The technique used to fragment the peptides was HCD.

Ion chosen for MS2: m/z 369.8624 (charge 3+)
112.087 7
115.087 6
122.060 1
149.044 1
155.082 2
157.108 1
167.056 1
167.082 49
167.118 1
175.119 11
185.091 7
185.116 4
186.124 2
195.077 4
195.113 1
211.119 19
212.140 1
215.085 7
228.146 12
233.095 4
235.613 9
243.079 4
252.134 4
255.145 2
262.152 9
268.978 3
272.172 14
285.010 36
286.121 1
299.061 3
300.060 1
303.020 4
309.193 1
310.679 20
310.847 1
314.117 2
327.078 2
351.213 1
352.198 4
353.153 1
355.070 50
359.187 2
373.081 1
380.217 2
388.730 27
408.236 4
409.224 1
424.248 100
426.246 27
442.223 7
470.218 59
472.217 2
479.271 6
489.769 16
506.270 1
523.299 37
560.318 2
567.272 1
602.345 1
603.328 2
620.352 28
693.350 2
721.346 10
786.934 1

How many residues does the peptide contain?
10 residues in total.

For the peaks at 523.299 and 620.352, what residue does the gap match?
The distance between the peaks is 97.053, which fits the residue mass of proline (P), 97.053.

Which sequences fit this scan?
EMARPPGPPR (99%)

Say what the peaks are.
imm(R-NH3) = 112.087 | internal PG = 155.082 | y1-H2O = 157.108 | internal PP-CO = 167.118 | y1 = 175.119 | y3^2 = 185.116 | internal PP = 195.113 | internal AR = 228.146 | a2 = 233.095 | b4-H2O^2 = 235.613 | b2-H2O = 243.079 | internal PPG = 252.134 | y2-NH3 = 255.145 | y5^2 = 262.152 | y2 = 272.172 | y6^2 = 310.679 | b3-H2O = 314.117 | y3-H2O = 351.213 | y3-NH3 = 352.198 | internal MAR = 359.187 | y7-NH3^2 = 380.217 | y7^2 = 388.730 | y4-H2O = 408.236 | y4-NH3 = 409.224 | y8^2 = 424.248 | y4 = 426.246 | b4-H2O = 470.218 | y9^2 = 489.769 | y5-NH3 = 506.270 | y5 = 523.299 | b5-H2O = 567.272 | y6-NH3 = 603.328 | y6 = 620.352 | b7-H2O = 721.346

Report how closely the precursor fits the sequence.
Expected m/z 369.8624; deviation -0.1 ppm.

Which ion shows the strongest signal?
m/z 424.248 is identified as y8^2, representing the last 8 residues (ARPPGPPR), charge 2+.

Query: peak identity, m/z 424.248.
m/z 424.248 is due to y8^2, that is, the last 8 residues (ARPPGPPR), charge 2+.